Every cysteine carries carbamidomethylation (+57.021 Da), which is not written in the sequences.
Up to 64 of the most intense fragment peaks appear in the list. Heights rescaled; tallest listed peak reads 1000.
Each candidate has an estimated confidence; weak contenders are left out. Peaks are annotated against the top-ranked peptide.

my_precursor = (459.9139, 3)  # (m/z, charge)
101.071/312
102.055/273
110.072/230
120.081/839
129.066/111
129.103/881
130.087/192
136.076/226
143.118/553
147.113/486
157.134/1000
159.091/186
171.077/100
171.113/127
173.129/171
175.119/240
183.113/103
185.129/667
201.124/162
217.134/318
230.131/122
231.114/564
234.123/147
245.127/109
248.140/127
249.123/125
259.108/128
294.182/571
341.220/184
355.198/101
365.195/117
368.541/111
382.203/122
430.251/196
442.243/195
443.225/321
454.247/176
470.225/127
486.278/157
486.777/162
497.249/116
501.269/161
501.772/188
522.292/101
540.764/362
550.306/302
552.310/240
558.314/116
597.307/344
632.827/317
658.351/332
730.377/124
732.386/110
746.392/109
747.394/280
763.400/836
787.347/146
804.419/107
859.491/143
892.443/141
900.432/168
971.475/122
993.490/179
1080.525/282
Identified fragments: [(157.134, "a2"), (129.103, "y1-H2O"), (120.081, "Imm-F"), (763.400, "y6"), (185.129, "b2"), (294.182, "y2"), (147.113, "y1"), (540.764, "y9 2+"), (597.307, "y10 2+"), (632.827, "y11 2+"), (1080.525, "y9"), (102.055, "Imm-E"), (130.087, "y1-NH3"), (993.490, "y8"), (892.443, "y7"), (470.225, "internal-PEKD"), (382.203, "y6 2+"), (497.249, "y8 2+"), (355.198, "internal-PEK")]
Candidate: IALSTEPEKDFK
Match probability: 0.99
Chemical formula: C62H100N14O21; Theoretical neutral mass: 1376.7187 Da; Mass error: +0.8 ppm; Share of listed intensity explained: 48%; Bonds covered: 8 of 11

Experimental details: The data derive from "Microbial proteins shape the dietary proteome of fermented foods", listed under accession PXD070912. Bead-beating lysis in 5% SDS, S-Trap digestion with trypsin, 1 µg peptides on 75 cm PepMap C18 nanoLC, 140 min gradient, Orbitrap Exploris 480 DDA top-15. Recorded for this sample: material: tempeh; extract: SDS lysate, S-Trap tryptic peptides. Digestion was done with trypsin. Instrument = Orbitrap Exploris 480; fragmentation = HCD.